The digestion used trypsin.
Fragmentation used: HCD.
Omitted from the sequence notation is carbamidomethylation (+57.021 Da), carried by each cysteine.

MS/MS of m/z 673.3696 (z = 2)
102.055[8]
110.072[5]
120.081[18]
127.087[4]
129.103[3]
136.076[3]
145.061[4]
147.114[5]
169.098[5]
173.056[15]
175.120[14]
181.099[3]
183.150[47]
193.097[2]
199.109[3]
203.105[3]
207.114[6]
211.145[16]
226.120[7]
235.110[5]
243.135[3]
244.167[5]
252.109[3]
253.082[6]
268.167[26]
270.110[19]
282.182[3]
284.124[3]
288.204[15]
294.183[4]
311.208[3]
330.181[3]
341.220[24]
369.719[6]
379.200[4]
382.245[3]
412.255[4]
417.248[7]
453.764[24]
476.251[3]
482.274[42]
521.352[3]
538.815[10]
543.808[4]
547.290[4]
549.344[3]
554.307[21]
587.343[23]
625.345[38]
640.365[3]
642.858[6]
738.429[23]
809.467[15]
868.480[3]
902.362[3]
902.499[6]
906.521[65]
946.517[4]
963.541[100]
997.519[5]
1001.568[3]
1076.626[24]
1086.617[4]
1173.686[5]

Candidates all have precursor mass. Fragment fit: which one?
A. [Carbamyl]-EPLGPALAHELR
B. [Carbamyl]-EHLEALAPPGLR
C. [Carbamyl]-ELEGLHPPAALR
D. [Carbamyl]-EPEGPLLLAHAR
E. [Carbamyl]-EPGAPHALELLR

A, namely [Carbamyl]-EPLGPALAHELR. Matched b and y ions stand at 18 for A, 5 for B, 5 for C, 7 for D and 8 for E.

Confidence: 99%
Peaks accounted for: 175.12 = y1, 288.20 = y2, 417.25 = y3, 554.31 = y4, 625.35 = y5, 738.43 = y6, 369.72 = y6^2+, 809.47 = y7, 906.52 = y8, 453.76 = y8^2+, 963.54 = y9, 482.27 = y9^2+, 1076.63 = y10, 538.82 = y10^2+, 1173.69 = y11, 587.34 = y11^2+, 173.06 = b1, 270.11 = b2, 946.52 = y9-NH3, 145.06 = a1, 169.10 = internal-PA, 183.15 = internal-PL-CO, 211.15 = internal-PL, 226.12 = internal-GPA, 243.14 = internal-EL, 268.17 = internal-PLG, 282.18 = internal-PAL, 549.34 = internal-PLGPAL, 102.06 = immonium E, 110.07 = immonium H